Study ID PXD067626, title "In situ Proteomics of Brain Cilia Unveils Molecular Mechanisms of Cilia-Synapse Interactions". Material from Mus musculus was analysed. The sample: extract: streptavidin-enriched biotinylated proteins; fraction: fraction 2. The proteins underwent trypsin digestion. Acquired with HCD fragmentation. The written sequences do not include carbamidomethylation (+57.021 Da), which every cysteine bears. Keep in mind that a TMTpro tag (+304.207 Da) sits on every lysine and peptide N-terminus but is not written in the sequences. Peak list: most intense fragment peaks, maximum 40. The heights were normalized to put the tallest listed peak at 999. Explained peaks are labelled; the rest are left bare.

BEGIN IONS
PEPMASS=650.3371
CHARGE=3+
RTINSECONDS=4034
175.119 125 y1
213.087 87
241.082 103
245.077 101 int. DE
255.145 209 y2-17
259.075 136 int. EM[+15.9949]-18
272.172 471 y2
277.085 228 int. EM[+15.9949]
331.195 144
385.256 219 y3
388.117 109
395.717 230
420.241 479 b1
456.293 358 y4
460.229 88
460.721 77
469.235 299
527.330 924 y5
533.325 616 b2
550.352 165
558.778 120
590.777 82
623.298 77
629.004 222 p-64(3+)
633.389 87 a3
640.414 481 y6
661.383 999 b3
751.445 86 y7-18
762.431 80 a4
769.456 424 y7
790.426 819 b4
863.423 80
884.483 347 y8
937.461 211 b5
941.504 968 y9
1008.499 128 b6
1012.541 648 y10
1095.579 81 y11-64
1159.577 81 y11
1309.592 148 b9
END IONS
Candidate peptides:
#1 DLQEM[+15.9949]AGDEIAALPR | confident, 99%
PTMs: oxidation on M5 | Precursor error: -0.1 ppm | Share of listed intensity explained: 85% | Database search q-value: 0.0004 | From protein: Small ribosomal subunit protein uS14m (Mrps14, Q9CR88) | Order not fixed by the main ion series: none